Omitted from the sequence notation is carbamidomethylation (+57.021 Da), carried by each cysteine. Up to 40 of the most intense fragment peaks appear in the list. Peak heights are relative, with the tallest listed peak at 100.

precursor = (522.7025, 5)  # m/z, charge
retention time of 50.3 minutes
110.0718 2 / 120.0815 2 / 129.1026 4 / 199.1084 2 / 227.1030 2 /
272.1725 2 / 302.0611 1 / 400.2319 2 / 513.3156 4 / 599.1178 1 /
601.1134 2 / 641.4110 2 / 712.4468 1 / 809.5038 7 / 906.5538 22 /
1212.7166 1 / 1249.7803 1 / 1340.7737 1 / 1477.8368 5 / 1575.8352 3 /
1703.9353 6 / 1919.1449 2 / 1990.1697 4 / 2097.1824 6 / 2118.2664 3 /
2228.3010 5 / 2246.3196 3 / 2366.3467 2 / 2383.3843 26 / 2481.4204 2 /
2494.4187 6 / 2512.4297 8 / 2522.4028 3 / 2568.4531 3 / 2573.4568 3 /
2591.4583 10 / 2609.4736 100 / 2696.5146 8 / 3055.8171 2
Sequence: PEHQKAQQRKESKKPPAKLQPR (secure, 99%)
Modifications: none | Formula: C113H193N39O32 | Precursor mass error: +3.3 ppm | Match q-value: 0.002 | Protein: Appetite-regulating hormone (Ghrl, Q9EQX0) | Species: Mus musculus | Precursor neutral mass: 2608.476 Da | Order taken from the database: Q7-E11, S12-K13, P21-R22
Peak annotations: 2609.4736 is p, 2383.3843 is y20, 906.5538 is y8, 2512.4297 is y21, 809.5038 is y7, 2494.4187 is y21-H2O, 1703.9353 is b14, 2097.1824 is b18, 2228.3010 is y19-H2O, 513.3156 is y4, 1990.1697 is y17, 1575.8352 is b13, 2118.2664 is y18, 2246.3196 is y19, 199.1084 is a2, 110.0718 is imm H, 2366.3467 is y20-NH3, 1919.1449 is y16, 641.4110 is y5, 272.1725 is y2, 227.1030 is b2, 400.2319 is y3, 1249.7803 is y11, 712.4468 is y6

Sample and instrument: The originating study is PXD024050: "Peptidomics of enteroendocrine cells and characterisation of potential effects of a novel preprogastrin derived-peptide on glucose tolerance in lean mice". In terms of species, the sample is from Mus musculus. Peptidomics of mouse enteroendocrine cells (FACS-purified NeuroD1/YFP-positive cells), gastrointestinal tissue and primary intestinal culture supernatants to identify novel gut-derived peptides. Designs include regional comparison along the gut, basal versus forskolin/IBMX/glucose-stimulated secretion, and lean versus high fat diet-fed mice. Selected candidate peptides were then tested in vivo for effects on glucose tolerance. No protease step here; the peptides were measured undigested. Instrument = Q Exactive.